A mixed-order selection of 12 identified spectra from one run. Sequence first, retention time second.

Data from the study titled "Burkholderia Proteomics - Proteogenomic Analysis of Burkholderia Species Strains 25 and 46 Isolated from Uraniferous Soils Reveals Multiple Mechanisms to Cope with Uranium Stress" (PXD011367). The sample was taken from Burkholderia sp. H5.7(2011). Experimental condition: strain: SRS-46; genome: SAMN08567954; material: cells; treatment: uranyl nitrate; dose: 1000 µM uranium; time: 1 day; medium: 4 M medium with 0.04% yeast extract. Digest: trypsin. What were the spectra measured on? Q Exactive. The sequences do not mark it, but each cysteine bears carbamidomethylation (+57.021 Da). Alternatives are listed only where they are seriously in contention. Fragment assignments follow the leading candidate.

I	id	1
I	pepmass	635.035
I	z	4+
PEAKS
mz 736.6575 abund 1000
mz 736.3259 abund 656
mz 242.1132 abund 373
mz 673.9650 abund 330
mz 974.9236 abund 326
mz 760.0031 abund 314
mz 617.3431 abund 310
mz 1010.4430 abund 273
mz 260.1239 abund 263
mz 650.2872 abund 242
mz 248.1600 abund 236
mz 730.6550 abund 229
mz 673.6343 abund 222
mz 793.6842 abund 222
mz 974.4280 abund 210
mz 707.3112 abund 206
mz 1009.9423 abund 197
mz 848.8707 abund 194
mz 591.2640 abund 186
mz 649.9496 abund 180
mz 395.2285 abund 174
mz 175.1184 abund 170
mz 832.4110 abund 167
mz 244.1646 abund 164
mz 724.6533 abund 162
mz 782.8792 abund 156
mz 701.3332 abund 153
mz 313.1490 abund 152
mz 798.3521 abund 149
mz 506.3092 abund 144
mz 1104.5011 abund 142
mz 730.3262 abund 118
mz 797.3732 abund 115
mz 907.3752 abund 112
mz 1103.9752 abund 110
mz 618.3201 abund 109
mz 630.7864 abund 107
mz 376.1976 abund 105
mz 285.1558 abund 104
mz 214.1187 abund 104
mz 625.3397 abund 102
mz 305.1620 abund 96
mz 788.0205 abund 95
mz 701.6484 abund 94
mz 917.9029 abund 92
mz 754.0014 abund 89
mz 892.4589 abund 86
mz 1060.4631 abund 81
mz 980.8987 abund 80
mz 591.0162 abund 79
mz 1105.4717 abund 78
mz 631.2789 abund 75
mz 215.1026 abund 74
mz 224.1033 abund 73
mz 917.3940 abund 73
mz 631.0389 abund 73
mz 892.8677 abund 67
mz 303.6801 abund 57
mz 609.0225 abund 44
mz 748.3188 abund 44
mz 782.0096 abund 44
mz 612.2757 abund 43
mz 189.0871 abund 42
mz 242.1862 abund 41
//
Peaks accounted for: {"y2": 248.16, "y3": 395.23, "y5": 625.34, "y7": 797.37, "y13++": 798.35, "y14++": 848.87, "y15++": 917.39, "y17++": 974.43, "y17+++": 649.95, "y18++": 1009.94, "y18+++": 673.63, "y19++": 1060.46, "y19+++": 707.31, "y20++": 1103.98, "y20+++": 736.33, "y21+++": 760.00, "y22+++": 793.68, "b3": 260.12, "b3-H2O": 242.11, "b4-H2O": 313.15, "p-NH3++++": 630.79, "internal ST": 189.09, "p-NH3++++ isotope": 631.04, "y17+++ isotope": 650.29, "y18+++ isotope": 673.97, "y20+++ isotope": 736.66, "y15++ isotope": 917.90, "y17++ isotope": 974.92, "y18++ isotope": 1010.44}
Likeliest peptide: SATASTAGGHTSERCEHGDMVFTK (confidence 99%)
Elution time: 26.2 minutes

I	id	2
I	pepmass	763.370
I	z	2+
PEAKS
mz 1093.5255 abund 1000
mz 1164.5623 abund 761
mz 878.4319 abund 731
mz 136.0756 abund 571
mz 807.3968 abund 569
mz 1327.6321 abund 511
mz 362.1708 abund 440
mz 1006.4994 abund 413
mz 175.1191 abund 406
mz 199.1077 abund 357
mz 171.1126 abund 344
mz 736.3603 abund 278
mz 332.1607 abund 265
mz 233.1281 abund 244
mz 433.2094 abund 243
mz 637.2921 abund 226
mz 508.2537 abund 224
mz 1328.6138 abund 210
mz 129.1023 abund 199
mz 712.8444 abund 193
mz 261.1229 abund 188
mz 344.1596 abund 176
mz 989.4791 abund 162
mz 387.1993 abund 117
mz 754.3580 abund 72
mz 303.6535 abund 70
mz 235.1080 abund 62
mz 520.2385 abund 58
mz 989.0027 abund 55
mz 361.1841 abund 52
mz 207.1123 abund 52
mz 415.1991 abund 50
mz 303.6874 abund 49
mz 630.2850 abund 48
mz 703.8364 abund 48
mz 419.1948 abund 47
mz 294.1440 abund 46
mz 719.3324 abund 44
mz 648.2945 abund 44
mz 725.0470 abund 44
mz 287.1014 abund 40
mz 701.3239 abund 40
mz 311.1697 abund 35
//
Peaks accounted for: {"y1": 175.12, "y3": 361.18, "y4": 508.25, "y5": 637.29, "y6": 736.36, "y7": 807.40, "y8": 878.43, "y9": 1006.50, "y10": 1093.53, "y11": 1164.56, "y12": 1327.63, "y13++": 712.84, "b2": 199.11, "b3": 362.17, "b4": 433.21, "b5": 520.24, "b6": 648.29, "b7": 719.33, "y9-NH3": 989.48, "y13-H2O++": 703.84, "b3-H2O": 344.16, "b4-H2O": 415.20, "b6-H2O": 630.29, "b7-H2O": 701.32, "a2": 171.11, "p-H2O++": 754.36, "internal YA-CO": 207.11, "internal PY-CO": 233.13, "internal YA": 235.11, "internal PY": 261.12, "internal PYA": 332.16, "internal PYAS": 419.19, "imm(Y)": 136.08}
Likeliest peptide: TPYASQAAVEFADR (confidence 99%)
Elution time: 37.2 minutes

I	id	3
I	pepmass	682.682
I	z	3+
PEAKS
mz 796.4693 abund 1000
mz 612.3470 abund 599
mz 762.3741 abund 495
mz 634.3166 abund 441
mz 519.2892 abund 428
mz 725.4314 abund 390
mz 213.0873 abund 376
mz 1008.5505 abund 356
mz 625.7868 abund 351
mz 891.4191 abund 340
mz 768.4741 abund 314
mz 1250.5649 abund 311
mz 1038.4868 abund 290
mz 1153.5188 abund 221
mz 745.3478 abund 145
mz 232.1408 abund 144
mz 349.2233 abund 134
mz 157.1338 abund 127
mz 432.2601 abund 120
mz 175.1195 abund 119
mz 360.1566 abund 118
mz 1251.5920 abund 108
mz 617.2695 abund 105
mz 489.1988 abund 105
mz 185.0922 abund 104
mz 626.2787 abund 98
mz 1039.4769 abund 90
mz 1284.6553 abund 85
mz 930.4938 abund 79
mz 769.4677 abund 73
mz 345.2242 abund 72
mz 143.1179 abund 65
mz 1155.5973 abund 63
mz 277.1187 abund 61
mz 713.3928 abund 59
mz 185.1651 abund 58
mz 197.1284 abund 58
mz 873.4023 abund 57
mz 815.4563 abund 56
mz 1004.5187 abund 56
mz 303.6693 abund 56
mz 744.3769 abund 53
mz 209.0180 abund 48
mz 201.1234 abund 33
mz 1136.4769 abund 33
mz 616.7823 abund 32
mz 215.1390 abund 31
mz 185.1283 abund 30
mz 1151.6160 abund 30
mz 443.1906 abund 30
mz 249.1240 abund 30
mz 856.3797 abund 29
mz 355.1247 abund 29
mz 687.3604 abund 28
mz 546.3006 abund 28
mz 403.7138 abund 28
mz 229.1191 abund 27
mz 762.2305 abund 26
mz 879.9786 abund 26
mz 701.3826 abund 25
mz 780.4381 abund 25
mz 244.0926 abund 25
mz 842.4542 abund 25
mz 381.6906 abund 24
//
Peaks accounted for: {"y1": 175.12, "y2": 232.14, "y3": 345.22, "y4": 432.26, "y5": 519.29, "y6": 634.32, "y7": 762.37, "y7++": 381.69, "y8": 891.42, "y9": 1038.49, "y10": 1153.52, "y11": 1250.56, "y11++": 625.79, "b6": 612.35, "b7": 725.43, "b8": 796.47, "b10": 1008.55, "b12": 1284.66, "y7-NH3": 745.35, "y8-H2O": 873.40, "y10-NH3": 1136.48, "y11-H2O++": 616.78, "y11-NH3++": 617.27, "a2": 143.12, "a8": 768.47, "internal IA-CO": 157.13, "internal PD-CO": 185.09, "internal IA": 185.13, "internal SL": 201.12, "internal PD": 213.09, "internal DI": 229.12, "internal QD": 244.09, "internal FE-CO": 249.12, "internal FE": 277.12, "internal PDF": 360.16, "internal PDFE": 489.20}
Likeliest peptide: GLRLGDIAPDFEQDSSLGR (confidence 99%)
Elution time: 44.9 minutes

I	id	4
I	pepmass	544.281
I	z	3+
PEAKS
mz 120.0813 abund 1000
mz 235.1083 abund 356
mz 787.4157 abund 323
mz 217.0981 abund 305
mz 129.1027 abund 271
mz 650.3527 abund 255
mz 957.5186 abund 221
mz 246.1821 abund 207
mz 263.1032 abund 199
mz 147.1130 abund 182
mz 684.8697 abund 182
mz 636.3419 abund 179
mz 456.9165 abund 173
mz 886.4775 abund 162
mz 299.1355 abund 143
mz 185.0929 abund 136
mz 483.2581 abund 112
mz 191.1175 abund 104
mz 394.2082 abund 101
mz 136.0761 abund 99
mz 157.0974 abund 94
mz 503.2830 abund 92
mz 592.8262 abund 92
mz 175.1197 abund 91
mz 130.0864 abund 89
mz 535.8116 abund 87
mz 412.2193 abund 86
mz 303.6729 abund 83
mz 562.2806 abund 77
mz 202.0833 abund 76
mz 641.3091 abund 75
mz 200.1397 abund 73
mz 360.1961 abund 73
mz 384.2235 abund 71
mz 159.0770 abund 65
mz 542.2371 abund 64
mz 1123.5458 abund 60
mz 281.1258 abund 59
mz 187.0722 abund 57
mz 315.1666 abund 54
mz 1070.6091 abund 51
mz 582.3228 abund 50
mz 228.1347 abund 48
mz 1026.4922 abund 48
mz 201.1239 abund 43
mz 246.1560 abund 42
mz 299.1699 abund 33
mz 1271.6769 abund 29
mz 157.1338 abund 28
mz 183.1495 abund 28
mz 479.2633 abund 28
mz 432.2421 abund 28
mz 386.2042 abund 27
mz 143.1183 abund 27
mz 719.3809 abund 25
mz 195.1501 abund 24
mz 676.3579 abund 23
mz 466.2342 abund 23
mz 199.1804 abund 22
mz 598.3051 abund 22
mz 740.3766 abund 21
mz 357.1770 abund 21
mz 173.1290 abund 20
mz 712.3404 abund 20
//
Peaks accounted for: {"y1": 147.11, "y2": 246.18, "y4": 432.24, "y5": 503.28, "y6": 650.35, "y7": 787.42, "y7++": 394.21, "y8": 886.48, "y9": 957.52, "y9++": 479.26, "y10": 1070.61, "y11++": 592.83, "y12": 1271.68, "y12++": 636.34, "y13++": 684.87, "y13+++": 456.92, "b2": 263.10, "y1-H2O": 129.10, "y1-NH3": 130.09, "y13-NH3++": 676.36, "a2": 235.11, "internal PS-CO": 157.10, "internal GE-CO": 159.08, "internal PS": 185.09, "internal GE": 187.07, "internal NL-CO": 200.14, "internal SN": 202.08, "internal NL": 228.13, "internal PSN-H2O": 281.13, "internal PSN": 299.14, "internal NLA": 299.17, "internal SNL": 315.17, "internal AGEV": 357.18, "internal SNLA": 386.20, "internal PSNL": 412.22, "internal PSNLA": 483.26, "internal PSNLAV": 582.32, "imm(F)": 120.08}
Likeliest peptide: FDPSNLAVHFAGEVK (confidence 99%)
Elution time: 43.5 minutes

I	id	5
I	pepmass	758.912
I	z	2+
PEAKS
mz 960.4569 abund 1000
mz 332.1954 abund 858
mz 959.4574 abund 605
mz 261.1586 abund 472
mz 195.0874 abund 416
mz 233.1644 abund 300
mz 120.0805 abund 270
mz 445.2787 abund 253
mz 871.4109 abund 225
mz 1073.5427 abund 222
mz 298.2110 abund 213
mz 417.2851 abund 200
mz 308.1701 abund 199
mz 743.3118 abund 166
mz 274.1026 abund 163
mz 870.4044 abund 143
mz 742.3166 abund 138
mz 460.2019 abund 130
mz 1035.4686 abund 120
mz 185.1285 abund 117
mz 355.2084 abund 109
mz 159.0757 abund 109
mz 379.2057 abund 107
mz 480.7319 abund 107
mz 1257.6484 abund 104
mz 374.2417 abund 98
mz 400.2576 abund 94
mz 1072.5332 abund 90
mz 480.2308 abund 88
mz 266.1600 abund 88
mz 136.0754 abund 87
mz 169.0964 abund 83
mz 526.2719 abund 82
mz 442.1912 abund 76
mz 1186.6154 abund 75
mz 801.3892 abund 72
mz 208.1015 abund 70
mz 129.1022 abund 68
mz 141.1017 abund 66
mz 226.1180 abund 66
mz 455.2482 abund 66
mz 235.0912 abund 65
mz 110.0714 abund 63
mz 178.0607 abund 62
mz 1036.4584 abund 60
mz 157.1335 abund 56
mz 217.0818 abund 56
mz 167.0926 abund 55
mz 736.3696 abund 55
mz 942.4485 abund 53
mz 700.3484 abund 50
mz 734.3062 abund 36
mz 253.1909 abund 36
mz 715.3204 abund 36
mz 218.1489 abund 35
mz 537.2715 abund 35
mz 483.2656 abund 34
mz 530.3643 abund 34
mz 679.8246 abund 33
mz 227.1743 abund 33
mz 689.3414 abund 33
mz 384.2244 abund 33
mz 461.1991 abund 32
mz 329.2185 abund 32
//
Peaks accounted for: {"y2": 218.15, "y3": 355.21, "y4": 483.27, "y8": 959.46, "y8++": 480.23, "y9": 1072.53, "b2": 261.16, "b3": 332.20, "b4": 445.28, "a2": 233.16, "a4": 417.29, "internal LAL": 298.21, "internal PYTDQH": 742.32, "imm(H)": 110.07, "imm(F)": 120.08, "imm(Y)": 136.08, "y8++ isotope": 480.73}
Likeliest peptide: FLALLPYTDQHKA (confidence 99%)
Elution time: 41.6 minutes

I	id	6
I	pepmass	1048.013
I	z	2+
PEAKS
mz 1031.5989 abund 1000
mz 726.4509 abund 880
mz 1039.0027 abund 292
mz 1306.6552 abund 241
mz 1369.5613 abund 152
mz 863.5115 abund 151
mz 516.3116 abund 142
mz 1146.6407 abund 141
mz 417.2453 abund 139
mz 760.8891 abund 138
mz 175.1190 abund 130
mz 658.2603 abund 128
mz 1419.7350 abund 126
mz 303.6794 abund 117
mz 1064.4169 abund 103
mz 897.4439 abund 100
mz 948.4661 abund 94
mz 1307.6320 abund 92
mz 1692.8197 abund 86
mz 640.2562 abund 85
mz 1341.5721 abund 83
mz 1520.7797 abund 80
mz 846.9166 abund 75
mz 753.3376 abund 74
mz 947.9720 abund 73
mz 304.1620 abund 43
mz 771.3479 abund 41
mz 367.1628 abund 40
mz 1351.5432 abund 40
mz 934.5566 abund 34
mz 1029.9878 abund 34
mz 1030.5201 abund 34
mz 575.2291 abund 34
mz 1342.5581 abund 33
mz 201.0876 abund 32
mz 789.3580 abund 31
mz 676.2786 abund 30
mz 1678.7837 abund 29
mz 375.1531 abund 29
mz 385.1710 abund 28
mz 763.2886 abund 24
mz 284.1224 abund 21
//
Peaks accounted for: {"y1": 175.12, "y2": 304.16, "y3": 417.25, "y4": 516.31, "y6": 726.45, "y7": 863.51, "y8": 934.56, "y9": 1031.60, "y10": 1146.64, "y11": 1306.66, "y12": 1419.74, "y13": 1520.78, "y13++": 760.89, "y15": 1692.82, "y15++": 846.92, "y16++": 897.44, "y17++": 947.97, "b2": 201.09, "b6": 575.23, "b7": 676.28, "b8": 789.36, "b10": 1064.42, "b13": 1369.56, "b16": 1678.78, "b3-H2O": 284.12, "b4-H2O": 385.17, "b7-H2O": 658.26, "b8-H2O": 771.35, "b13-H2O": 1351.54, "a13": 1341.57, "p-H2O++": 1039.00, "internal TTGD": 375.15, "y17++ isotope": 948.47}
Likeliest peptide: EATTGDTLCDPAHPIVLER (confidence 99%)
Elution time: 36.3 minutes

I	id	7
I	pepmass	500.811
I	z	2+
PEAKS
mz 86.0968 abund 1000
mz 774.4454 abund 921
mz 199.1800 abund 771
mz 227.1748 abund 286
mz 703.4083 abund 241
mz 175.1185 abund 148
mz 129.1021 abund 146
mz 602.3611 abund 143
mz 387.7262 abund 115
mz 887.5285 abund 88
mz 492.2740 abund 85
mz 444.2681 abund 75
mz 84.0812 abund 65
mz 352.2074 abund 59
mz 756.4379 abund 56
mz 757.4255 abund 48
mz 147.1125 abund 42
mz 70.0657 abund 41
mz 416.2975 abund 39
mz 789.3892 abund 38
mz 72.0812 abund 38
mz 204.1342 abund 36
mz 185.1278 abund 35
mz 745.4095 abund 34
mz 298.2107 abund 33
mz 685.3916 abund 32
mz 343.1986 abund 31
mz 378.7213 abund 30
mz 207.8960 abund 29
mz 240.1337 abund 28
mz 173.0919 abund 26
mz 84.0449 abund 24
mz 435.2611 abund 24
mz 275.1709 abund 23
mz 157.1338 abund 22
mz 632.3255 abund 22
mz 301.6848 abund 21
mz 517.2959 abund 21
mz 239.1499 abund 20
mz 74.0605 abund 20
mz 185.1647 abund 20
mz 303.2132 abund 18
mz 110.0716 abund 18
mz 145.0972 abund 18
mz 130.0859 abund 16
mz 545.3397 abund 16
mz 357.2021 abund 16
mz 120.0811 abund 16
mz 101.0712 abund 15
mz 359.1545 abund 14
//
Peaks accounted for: {"y1": 175.12, "y2": 303.21, "y3": 416.30, "y4": 545.34, "y5": 602.36, "y5++": 301.68, "y6": 703.41, "y6++": 352.21, "y7": 774.45, "y7++": 387.73, "y8": 887.53, "y8++": 444.27, "b2": 227.17, "b3": 298.21, "y6-H2O": 685.39, "y6-H2O++": 343.20, "y7-H2O": 756.44, "y7-NH3": 757.43, "y7-H2O++": 378.72, "y8-H2O++": 435.26, "a2": 199.18, "internal AT-CO": 145.10, "internal IA-CO": 157.13, "internal AT": 173.09, "internal IA": 185.13, "internal ATGE": 359.15, "imm(T)": 74.06, "imm(E-H2O)": 84.04, "imm(K-NH3)": 84.08, "imm(L/I)": 86.10}
Likeliest peptide: IIATGELKR (confidence 99%)
Elution time: 24.5 minutes

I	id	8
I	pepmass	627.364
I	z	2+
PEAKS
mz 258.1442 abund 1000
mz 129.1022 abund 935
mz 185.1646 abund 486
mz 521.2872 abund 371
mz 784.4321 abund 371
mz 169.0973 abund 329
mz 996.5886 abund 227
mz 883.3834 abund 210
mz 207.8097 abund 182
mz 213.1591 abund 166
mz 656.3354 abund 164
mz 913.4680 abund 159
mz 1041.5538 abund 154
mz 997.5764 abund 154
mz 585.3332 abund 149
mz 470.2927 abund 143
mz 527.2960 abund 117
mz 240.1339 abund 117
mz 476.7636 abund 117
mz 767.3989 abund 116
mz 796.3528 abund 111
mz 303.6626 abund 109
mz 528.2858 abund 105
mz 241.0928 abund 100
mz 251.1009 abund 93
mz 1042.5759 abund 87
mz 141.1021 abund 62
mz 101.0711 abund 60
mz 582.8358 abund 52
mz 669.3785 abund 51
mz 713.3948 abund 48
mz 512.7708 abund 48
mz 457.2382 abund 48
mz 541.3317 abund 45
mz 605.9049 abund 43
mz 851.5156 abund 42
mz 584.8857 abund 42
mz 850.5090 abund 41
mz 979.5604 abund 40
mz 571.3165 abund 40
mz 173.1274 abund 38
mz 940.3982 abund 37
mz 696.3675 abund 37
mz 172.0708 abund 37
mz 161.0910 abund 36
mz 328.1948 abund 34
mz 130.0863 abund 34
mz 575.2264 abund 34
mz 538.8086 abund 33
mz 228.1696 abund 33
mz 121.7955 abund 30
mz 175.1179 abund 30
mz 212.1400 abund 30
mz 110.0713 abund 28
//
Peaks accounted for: {"y2": 161.09, "y3": 258.14, "y5": 457.24, "y6": 585.33, "y7": 713.39, "y8": 784.43, "y9": 913.47, "y10": 1041.55, "y10++": 521.29, "b2": 213.16, "b4": 470.29, "b5": 541.33, "b9": 996.59, "b11++": 582.84, "y3-H2O": 240.13, "y7-NH3": 696.37, "y8-NH3": 767.40, "y10-NH3++": 512.77, "b8-H2O": 850.51, "b9-NH3": 979.56, "b10-NH3++": 538.81, "a2": 185.16, "internal PA-CO": 141.10, "internal PA": 169.10, "internal VK": 228.17, "internal AQK": 328.19, "imm(Q)": 101.07, "b8-H2O isotope": 851.52}
Likeliest peptide: LVKEAQKAQPAA (confidence 99%)
Elution time: 20.7 minutes

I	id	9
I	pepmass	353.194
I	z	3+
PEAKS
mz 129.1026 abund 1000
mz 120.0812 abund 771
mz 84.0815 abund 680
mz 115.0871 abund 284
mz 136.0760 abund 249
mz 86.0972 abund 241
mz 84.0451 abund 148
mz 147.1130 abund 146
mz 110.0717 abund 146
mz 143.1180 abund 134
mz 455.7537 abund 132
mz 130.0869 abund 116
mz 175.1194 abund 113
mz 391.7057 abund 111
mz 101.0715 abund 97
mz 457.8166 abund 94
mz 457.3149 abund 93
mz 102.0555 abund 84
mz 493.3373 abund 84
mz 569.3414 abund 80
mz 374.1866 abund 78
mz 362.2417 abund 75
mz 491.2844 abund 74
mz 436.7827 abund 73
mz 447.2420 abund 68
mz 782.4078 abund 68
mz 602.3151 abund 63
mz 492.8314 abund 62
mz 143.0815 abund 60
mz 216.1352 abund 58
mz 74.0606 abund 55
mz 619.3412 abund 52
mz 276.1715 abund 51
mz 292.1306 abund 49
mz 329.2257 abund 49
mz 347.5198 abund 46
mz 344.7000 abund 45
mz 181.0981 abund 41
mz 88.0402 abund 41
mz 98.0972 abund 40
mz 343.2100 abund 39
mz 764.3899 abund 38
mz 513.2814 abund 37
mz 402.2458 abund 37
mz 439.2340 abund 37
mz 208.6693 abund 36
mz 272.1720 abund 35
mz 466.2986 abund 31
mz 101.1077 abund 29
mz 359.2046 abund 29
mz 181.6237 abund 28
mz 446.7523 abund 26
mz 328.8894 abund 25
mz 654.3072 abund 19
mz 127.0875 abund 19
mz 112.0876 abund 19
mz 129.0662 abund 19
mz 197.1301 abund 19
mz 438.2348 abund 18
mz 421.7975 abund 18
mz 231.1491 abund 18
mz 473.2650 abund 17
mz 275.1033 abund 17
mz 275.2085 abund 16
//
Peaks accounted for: {"y1": 147.11, "y1++": 74.06, "y2": 275.21, "y3": 362.24, "y3++": 181.62, "y4": 491.28, "y5": 619.34, "y6": 782.41, "y6++": 391.71, "y7++": 455.75, "b2": 276.17, "b3": 439.23, "y1-H2O": 129.10, "y1-NH3": 130.09, "y5-NH3": 602.32, "y6-H2O": 764.39, "y7-H2O++": 446.75, "y7-NH3++": 447.24, "p-NH3+++": 347.52, "imm(E-H2O)": 84.05, "imm(K-NH3)": 84.08, "imm(Q)": 101.07, "imm(K)": 101.11, "imm(E)": 102.06, "imm(F)": 120.08, "imm(Y)": 136.08}
Likeliest peptide: FKYQESKK (confidence 99%)
Elution time: 17.3 minutes

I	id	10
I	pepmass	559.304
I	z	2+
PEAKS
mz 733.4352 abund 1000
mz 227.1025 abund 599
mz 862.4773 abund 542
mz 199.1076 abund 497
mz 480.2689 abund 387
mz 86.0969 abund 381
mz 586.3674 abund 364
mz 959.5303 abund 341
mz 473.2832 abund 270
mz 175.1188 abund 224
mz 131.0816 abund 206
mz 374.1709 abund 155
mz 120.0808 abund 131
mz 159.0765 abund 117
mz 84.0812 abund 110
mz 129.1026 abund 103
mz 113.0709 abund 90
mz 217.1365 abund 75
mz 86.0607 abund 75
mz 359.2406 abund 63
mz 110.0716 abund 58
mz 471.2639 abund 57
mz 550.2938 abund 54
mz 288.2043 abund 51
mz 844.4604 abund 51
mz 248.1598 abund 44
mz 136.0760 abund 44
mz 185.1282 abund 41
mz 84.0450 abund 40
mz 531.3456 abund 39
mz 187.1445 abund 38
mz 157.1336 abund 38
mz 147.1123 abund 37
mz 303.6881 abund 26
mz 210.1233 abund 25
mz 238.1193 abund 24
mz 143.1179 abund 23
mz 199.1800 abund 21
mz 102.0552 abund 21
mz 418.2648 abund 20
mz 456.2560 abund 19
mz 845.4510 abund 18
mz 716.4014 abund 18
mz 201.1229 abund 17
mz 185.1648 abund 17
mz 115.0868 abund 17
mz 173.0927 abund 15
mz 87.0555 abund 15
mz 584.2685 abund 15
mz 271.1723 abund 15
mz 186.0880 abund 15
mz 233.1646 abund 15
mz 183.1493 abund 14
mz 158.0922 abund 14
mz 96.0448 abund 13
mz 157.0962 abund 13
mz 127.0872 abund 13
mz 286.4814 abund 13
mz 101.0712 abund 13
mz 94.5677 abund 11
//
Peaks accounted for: {"y1": 175.12, "y2": 288.20, "y3": 359.24, "y4": 473.28, "y5": 586.37, "y6": 733.44, "y7": 862.48, "y8": 959.53, "y8++": 480.27, "b2": 159.08, "y1-NH3": 158.09, "y4-NH3": 456.26, "y7-H2O": 844.46, "y7-NH3": 845.45, "y8-H2O++": 471.26, "b3-H2O": 238.12, "a2": 131.08, "p-H2O++": 550.29, "internal AL-CO": 157.13, "internal AL": 185.13, "internal NA": 186.09, "internal TP": 199.11, "internal PE": 227.10, "internal PEF": 374.17, "imm(E-H2O)": 84.05, "imm(L/I)": 86.10, "imm(N)": 87.06, "imm(E)": 102.06, "imm(F)": 120.08}
Likeliest peptide: GTPEFLNALR (confidence 99%)
Elution time: 41.7 minutes

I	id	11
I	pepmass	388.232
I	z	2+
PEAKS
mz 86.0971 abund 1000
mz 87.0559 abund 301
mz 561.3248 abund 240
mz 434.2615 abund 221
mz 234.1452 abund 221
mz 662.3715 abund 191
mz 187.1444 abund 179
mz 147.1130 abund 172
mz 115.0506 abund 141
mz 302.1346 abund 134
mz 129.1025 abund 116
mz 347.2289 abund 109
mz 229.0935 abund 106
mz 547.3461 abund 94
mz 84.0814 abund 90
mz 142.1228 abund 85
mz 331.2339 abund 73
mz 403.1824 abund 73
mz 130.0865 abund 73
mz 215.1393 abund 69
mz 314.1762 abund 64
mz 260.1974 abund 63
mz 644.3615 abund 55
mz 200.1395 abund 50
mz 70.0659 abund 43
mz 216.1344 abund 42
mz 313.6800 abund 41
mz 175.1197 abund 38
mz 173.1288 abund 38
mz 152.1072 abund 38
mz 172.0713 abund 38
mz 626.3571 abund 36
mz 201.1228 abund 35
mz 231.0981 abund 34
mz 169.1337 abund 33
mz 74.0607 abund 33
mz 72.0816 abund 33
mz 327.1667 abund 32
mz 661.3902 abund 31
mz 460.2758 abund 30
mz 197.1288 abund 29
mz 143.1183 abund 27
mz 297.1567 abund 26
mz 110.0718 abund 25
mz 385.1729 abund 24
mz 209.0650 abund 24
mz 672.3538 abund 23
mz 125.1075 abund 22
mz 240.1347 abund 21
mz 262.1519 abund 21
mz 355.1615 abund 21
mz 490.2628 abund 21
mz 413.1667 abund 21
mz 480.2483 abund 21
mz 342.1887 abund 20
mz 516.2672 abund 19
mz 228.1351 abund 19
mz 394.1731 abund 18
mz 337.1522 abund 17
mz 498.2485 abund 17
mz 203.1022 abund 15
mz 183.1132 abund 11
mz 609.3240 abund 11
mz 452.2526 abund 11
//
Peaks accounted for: {"y1": 147.11, "y2": 260.20, "y3": 331.23, "y4": 460.28, "y5": 561.32, "y6": 662.37, "b2": 215.14, "b5": 516.27, "y1-H2O": 129.10, "y1-NH3": 130.09, "y6-H2O": 644.36, "b2-H2O": 197.13, "a2": 187.14, "internal TT": 203.10, "internal TE": 231.10, "internal TEA": 302.13, "internal TTEA": 403.18, "imm(T)": 74.06, "imm(K-NH3)": 84.08, "imm(L/I)": 86.10}
Likeliest peptide: LTTEAIK (confidence 99%)
Probable second peptide in the scan: GGNLSLSK, charge 2, m/z 388.22; its peaks: b2 115.05, b3 229.09, y2 234.15, y3 347.23, y4 434.26, y5 547.35, y6 661.39
Elution time: 22.1 minutes

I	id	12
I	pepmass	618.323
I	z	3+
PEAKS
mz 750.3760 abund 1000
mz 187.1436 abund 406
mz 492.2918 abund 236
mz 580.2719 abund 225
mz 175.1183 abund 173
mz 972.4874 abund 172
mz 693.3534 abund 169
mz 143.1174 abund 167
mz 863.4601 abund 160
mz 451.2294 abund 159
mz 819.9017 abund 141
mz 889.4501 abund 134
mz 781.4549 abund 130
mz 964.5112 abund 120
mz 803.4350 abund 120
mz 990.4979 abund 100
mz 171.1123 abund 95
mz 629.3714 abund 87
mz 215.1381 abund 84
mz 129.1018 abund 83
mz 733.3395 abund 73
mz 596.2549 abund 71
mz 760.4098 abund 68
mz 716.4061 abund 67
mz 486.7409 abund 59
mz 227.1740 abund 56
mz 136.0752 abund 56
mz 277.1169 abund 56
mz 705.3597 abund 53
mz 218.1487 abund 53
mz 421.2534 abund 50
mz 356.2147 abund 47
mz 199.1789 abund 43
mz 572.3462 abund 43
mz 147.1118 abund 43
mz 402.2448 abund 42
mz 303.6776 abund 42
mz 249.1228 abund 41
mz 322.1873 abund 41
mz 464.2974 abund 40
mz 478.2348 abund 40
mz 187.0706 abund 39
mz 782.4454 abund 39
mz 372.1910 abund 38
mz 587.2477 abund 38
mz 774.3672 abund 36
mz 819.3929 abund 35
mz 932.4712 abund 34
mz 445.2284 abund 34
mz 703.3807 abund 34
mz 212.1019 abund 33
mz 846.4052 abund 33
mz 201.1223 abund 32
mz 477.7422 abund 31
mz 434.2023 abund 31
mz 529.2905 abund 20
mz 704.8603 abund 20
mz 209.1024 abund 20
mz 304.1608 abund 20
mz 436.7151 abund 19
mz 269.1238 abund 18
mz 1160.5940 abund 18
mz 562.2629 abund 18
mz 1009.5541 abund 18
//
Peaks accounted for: {"y1": 175.12, "y2": 304.16, "y3": 451.23, "y4": 580.27, "y5": 693.35, "y6": 750.38, "y7": 863.46, "y8": 964.51, "b2": 171.11, "b4": 421.25, "b5": 492.29, "b7": 703.38, "b8": 760.41, "b9": 889.45, "b9++": 445.23, "b10": 990.50, "b12": 1160.59, "y3-NH3": 434.20, "y4-H2O": 562.26, "b8-NH3++": 372.19, "b9-NH3++": 436.72, "b10-H2O": 972.49, "a2": 143.12, "a5": 464.30, "internal GE": 187.07, "internal TI-CO": 187.14, "internal IL-CO": 199.18, "internal HA": 209.10, "internal PN": 212.10, "internal TI": 215.14, "internal IL": 227.17, "internal EF-CO": 249.12, "internal PNG": 269.12, "internal EF": 277.12, "internal LHA": 322.19}
Likeliest peptide: GILHAPNGETIGLEFER (confidence 99%)
Elution time: 44.4 minutes